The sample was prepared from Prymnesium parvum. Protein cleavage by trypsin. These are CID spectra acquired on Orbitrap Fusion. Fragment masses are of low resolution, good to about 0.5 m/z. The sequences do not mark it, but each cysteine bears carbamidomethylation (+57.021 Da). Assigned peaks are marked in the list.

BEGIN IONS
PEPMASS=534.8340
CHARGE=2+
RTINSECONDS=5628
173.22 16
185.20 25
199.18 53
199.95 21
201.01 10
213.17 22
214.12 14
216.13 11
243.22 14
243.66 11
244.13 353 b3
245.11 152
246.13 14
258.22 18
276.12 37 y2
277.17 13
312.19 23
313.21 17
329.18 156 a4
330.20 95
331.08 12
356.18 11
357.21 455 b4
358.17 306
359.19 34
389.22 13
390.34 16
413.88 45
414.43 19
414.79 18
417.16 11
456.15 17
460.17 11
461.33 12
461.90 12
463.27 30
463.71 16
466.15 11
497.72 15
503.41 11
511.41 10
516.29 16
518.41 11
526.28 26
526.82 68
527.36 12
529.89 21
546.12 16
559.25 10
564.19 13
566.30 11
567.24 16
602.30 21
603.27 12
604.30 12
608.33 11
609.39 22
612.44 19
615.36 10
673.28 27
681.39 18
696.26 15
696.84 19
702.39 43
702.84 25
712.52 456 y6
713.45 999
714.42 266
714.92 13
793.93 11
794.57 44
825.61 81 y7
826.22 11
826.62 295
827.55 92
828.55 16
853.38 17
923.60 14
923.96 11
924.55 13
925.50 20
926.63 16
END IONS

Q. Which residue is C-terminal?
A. Lysine (K).

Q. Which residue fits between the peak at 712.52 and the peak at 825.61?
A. For a gap of 113.09, the match is leucine or isoleucine (L/I), with residue mass 113.08.

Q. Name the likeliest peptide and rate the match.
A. SGVIPLLLEK (99%)

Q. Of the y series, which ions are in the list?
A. y2, y6 and y7.

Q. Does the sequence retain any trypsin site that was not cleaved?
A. The peptide contains none.

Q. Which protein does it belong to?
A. Uncharacterized protein (AB1Y20_003340, A0AB34JDD2), residues 121 to 130.

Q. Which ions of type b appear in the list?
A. b3 and b4.